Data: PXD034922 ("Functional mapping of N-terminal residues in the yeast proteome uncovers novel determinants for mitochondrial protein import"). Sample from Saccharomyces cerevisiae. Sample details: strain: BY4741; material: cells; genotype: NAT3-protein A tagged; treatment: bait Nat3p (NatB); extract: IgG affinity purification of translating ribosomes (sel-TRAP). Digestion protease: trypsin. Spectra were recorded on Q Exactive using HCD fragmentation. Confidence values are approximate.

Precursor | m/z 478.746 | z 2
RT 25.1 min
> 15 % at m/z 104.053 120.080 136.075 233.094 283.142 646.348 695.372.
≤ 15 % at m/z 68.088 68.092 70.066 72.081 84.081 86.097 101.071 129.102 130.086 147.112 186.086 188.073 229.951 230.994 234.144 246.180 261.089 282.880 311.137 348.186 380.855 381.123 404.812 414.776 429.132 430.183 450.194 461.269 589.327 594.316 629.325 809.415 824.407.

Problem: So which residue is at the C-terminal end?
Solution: K = lysine.

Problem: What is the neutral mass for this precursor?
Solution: Result 955.477 Da; calc: (m/z − 1.00728) × 2.

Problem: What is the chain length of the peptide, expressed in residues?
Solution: Length: 8 residues.

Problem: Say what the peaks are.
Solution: {"imm. K-NH3": 84.081, "imm. L/I": 86.097, "imm. Q": 101.071, "imm. F": 120.080, "y1-H2O": 129.102, "y1-NH3": 130.086, "imm. Y": 136.075, "y1": 147.112, "internal-GQ": 186.086, "y2": 234.144, "a2": 283.142, "b2": 311.137, "y3": 348.186, "y4": 461.269, "y5": 589.327, "y6-NH3": 629.325, "y6": 646.348, "y7": 809.415}

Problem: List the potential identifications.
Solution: FYGQLNSK (prob. 99%)

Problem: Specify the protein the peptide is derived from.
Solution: U3 small nucleolar RNA-associated protein 13 (UTP13, Q05946), residues 152 to 159.

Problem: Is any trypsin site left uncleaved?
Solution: There are none.